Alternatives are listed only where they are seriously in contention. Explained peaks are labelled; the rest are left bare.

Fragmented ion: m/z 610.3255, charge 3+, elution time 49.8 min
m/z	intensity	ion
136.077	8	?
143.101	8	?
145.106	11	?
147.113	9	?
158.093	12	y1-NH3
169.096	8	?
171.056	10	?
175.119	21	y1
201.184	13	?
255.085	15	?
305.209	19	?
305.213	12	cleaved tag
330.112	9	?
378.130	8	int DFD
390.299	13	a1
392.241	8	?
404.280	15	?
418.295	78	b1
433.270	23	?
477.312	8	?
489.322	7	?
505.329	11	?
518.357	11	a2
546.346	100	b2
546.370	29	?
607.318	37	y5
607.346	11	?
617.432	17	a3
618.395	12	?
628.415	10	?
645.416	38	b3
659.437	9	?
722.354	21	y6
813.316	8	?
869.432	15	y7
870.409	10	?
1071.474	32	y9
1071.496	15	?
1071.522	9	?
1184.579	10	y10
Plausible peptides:
- [+304.2054]-LQVISDFDMTLSR, probability 99%
Modifications: an iTRAQ 8-plex tag on the N-terminus; Molecular formula: C73[13C]7H133N20[15N]O25S; Monoisotopic mass: 1827.9707 Da; Error: -8.8 ppm; Protein's organism: Mus musculus; Stretches of unproven order: S5-D6, M9-S12

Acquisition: Source species: Mus musculus. Sample details: material: cultured fibroblast cells; time: 24 h treatment; medium: DMEM with 10% fetal bovine serum; mixed in run: normal NIH-3T3 and Ras-transformed NIH-3T3 cells treated with vehicle (DMSO), geldanamycin, PU-H71 or pochoxime A. The peptides come from proteins digested with trypsin. Measured on TripleTOF 5600.